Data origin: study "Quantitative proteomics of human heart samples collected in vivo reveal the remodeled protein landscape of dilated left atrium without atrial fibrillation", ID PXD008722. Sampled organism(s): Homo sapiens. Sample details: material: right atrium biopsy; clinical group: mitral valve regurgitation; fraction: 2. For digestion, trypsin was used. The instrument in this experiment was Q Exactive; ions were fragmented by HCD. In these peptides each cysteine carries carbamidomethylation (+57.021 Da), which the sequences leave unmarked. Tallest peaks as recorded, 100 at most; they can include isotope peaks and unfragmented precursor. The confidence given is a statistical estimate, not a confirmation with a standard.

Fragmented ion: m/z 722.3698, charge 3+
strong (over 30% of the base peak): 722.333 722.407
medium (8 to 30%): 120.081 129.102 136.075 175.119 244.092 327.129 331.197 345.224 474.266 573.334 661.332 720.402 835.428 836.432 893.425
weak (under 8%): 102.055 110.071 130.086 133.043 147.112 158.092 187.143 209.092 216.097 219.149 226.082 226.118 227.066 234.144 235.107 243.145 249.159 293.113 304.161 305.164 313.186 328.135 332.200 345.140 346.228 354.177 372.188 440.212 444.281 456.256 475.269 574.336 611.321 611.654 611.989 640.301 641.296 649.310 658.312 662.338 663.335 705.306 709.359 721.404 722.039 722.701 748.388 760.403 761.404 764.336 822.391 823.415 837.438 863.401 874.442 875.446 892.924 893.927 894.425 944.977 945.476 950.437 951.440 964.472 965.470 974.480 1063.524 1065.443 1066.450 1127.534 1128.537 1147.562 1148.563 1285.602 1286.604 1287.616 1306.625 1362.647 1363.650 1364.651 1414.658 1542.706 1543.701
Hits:
1. LYDKIDPEKLSVN[+0.9840]SHFMK (99%)
Elemental formula: C98H153N23O30S | Error: +0.1 ppm | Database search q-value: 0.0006 | Residues the ladder does not order: L1-Y2, D3-K4, I5-D6, P7-E8, S14-M17
What each peak is: 147.112 -> y1, 649.310 -> y5, 764.336 -> y6, 863.401 -> y7, 950.437 -> y8, 1063.524 -> y9, 709.359 -> y12++, 823.415 -> y14++, 944.977 -> y16++, 748.388 -> b6, 974.480 -> b8, 129.102 -> y1-H2O, 130.086 -> y1-NH3, 249.159 -> a2, 102.055 -> E immonium, 110.071 -> H immonium, 120.081 -> F immonium, 136.075 -> Y immonium, 945.476 -> y16++ iso1, 951.440 -> y8 iso1